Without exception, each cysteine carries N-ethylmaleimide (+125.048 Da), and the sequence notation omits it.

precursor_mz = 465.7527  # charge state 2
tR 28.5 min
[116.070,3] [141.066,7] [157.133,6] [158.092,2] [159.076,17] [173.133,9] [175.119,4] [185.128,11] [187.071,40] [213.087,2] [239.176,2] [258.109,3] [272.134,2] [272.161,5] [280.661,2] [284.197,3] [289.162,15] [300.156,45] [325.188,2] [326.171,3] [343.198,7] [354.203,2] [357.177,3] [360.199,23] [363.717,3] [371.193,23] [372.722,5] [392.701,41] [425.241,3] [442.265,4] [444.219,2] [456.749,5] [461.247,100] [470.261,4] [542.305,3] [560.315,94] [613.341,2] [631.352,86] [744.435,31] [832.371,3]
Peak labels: 175.12 y1 +R, 289.16 y3 +GG, 360.20 y4 +A, 461.25 y5 +T, 560.32 y6 +V, 280.66 y6++, 631.35 y7 +A, 744.44 y8 +L, 372.72 y8++, 187.07 b2 +GE, 300.16 b3 +L, 371.19 b4 +A, 470.26 b5 +V, 158.09 y1-NH3, 272.13 y3-NH3, 444.22 y5-NH3, 542.31 y6-H2O, 613.34 y7-H2O, 363.72 y8-H2O++, 159.08 a2, 272.16 a3, 343.20 a4, 442.27 a5, 456.75 parent-H2O++, 157.13 int LA-CO, 185.13 int LA, 284.20 int LAV
ID: GELAVTAGGR
P(correct): 99%
Runners-up: none in contention
Formula: C38H67N13O14; Precursor mass error: -2.4 ppm; Share of listed intensity explained: 87%; Cleavages seen: 7 of 9; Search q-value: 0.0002; Neutral mass: 929.491 Da

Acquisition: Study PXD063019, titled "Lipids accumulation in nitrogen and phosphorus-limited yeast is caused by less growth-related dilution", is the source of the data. The study covers Yarrowia lipolytica and Rhodotorula toruloides. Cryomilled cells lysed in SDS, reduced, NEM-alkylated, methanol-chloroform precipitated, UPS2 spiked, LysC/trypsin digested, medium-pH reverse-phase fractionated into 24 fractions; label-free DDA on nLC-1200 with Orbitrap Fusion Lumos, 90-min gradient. Experimental condition: strain: IFO0880; material: cells; method: label-free data-dependent acquisition, Orbitrap Fusion Lumos. The digest was prepared with trypsin. Ions fragmented via HCD.